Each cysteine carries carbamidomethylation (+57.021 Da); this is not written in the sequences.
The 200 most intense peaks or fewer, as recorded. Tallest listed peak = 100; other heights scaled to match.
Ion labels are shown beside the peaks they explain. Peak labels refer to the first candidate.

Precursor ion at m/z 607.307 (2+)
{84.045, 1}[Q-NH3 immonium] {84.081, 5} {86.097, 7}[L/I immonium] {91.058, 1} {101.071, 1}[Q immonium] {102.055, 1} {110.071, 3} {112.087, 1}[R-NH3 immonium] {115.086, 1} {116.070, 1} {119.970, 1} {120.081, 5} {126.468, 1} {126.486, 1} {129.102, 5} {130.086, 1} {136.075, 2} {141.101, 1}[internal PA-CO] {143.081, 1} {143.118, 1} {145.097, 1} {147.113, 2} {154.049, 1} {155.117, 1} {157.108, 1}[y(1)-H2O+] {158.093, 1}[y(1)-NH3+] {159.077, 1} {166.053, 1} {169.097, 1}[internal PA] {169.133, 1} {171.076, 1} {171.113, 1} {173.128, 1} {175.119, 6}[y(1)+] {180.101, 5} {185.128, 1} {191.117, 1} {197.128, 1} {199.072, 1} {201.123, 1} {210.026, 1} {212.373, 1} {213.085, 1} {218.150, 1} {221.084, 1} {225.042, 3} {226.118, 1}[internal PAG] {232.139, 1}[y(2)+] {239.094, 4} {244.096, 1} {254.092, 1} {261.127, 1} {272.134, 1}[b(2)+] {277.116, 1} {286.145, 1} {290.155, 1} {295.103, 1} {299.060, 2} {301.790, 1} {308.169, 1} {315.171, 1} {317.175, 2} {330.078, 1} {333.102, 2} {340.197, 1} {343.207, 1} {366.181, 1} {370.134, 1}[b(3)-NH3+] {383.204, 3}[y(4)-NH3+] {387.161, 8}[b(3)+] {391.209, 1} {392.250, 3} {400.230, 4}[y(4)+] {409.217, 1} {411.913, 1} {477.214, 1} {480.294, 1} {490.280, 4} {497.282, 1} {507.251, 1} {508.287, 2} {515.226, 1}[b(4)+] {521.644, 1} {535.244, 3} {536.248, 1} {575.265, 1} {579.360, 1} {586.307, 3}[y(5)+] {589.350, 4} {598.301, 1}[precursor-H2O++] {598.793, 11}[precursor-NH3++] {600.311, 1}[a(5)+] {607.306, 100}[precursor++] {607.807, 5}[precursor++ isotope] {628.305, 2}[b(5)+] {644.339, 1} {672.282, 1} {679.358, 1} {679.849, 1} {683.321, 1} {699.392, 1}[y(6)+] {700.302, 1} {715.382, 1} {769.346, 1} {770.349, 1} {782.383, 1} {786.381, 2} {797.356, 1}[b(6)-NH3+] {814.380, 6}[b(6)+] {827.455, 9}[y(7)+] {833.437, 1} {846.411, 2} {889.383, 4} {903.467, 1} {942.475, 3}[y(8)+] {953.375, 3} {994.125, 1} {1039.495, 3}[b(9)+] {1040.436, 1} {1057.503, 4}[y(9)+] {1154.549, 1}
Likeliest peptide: RDDQLWPAGR (very high, 99%)
Chemical formula: C52H80N18O16
Calculated monoisotopic mass: 1212.6000 Da
Intensity explained: 64%
Cleavages seen: 8 of 9
From protein: Amine oxidase (SMACR_00731, A0A8S9A3S4)
Protein's organism: Sordaria macrospora
Neutral mass: 1212.599 Da
Order not shown by the fragments: P7-A8

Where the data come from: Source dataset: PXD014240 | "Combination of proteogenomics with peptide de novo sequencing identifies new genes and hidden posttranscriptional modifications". The material is from Sordaria macrospora. Protease: trypsin.